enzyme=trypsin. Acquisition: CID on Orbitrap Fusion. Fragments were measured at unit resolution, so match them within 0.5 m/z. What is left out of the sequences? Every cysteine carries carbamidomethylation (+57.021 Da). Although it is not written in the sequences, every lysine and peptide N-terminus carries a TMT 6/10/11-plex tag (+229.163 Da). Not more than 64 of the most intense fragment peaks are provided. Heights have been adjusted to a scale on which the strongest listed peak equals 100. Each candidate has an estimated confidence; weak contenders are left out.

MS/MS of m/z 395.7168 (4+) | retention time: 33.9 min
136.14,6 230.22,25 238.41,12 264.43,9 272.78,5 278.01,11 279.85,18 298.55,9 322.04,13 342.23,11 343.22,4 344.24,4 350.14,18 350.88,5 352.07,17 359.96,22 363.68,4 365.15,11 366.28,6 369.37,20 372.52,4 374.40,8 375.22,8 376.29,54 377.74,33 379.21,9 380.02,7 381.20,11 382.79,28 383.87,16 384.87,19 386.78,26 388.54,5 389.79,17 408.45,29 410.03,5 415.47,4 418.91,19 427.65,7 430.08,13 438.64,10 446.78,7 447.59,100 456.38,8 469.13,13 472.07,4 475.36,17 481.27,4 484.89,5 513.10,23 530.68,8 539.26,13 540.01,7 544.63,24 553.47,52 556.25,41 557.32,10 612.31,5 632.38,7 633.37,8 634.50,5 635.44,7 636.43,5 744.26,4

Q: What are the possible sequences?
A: YYMGHSHVK 99%

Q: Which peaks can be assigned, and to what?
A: y(1) 376.29 | y(2) 475.36 | y(2) 2+ 238.41 | y(3) 612.31 | y(4) 2+ 350.14 | y(5) 2+ 418.91 | y(5) 3+ 279.85 | y(6) 2+ 447.59 | y(7) 2+ 513.10 | b(2) 556.25 | b(4) 744.26 | b(6) 2+ 484.89 | b(7) 2+ 553.47 | b(7) 3+ 369.37 | immonium Y 136.14 | b(2) isotope 557.32